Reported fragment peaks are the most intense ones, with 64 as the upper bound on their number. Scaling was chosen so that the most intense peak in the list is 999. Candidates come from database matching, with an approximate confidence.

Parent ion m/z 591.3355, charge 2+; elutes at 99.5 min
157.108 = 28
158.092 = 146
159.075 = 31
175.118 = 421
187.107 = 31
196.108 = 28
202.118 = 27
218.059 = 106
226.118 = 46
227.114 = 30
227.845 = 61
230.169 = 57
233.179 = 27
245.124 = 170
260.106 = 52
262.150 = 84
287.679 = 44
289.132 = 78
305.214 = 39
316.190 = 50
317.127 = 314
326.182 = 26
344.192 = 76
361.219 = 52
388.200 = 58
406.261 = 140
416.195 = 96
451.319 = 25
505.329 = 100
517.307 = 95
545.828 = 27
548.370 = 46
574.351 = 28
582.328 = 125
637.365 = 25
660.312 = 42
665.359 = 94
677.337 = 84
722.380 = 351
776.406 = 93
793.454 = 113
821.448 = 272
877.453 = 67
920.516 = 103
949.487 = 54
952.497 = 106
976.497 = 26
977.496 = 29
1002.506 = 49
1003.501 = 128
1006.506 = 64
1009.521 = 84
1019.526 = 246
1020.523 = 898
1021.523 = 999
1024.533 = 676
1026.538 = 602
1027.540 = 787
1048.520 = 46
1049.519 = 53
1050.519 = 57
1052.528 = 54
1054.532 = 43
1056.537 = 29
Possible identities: {"(tmtpro)-TVC(cam)GVVSR": 0.99}
Modified residues: a TMTpro tag on the N-terminus and carbamidomethylation on C3; Formula: C43[13C]7H89N13[15N]2O15S; Mass error: +0.5 ppm; Backbone bonds with an ion: 7 of 7; Protein: Hexokinase-1 (HK1, P19367); Organism: Homo sapiens; Measured neutral mass: 1180.656 Da; Order not shown by the fragments: none
Peak identities:
157.108 = 28 (y1-18)
158.092 = 146 (y1-17)
159.075 = 31 (?)
175.118 = 421 (y1)
187.107 = 31 (?)
196.108 = 28 (?)
202.118 = 27 (?)
218.059 = 106 (?)
226.118 = 46 (?)
227.114 = 30 (?)
227.845 = 61 (?)
230.169 = 57 (?)
233.179 = 27 (?)
245.124 = 170 (y2-17)
260.106 = 52 (?)
262.150 = 84 (y2)
287.679 = 44 (?)
289.132 = 78 (?)
305.214 = 39 (intact tag)
316.190 = 50 (?)
317.127 = 314 (internal VC(cam)G)
326.182 = 26 (?)
344.192 = 76 (y3-17)
361.219 = 52 (y3)
388.200 = 58 (?)
406.261 = 140 (b1)
416.195 = 96 (internal VC(cam)GV)
451.319 = 25 (?)
505.329 = 100 (b2)
517.307 = 95 (y5)
545.828 = 27 (?)
548.370 = 46 (?)
574.351 = 28 (?)
582.328 = 125 (p-18^2+)
637.365 = 25 (a3)
660.312 = 42 (y6-17)
665.359 = 94 (b3)
677.337 = 84 (y6)
722.380 = 351 (b4)
776.406 = 93 (y7)
793.454 = 113 (a5)
821.448 = 272 (b5)
877.453 = 67 (?)
920.516 = 103 (b6)
949.487 = 54 (?)
952.497 = 106 (?)
976.497 = 26 (?)
977.496 = 29 (?)
1002.506 = 49 (?)
1003.501 = 128 (?)
1006.506 = 64 (?)
1009.521 = 84 (?)
1019.526 = 246 (?)
1020.523 = 898 (?)
1021.523 = 999 (?)
1024.533 = 676 (?)
1026.538 = 602 (?)
1027.540 = 787 (?)
1048.520 = 46 (?)
1049.519 = 53 (?)
1050.519 = 57 (?)
1052.528 = 54 (?)
1054.532 = 43 (?)
1056.537 = 29 (?)

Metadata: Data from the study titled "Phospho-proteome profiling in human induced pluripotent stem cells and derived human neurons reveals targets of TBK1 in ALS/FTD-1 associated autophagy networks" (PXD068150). Sample organism: Homo sapiens. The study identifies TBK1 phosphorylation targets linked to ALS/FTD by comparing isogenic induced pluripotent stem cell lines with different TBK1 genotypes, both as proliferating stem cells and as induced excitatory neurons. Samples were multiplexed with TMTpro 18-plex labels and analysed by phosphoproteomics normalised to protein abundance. Recorded for this sample: method: TMTpro 18-plex, Orbitrap HCD MS2. enzyme=trypsin. Tandem mass spectra were obtained by HCD.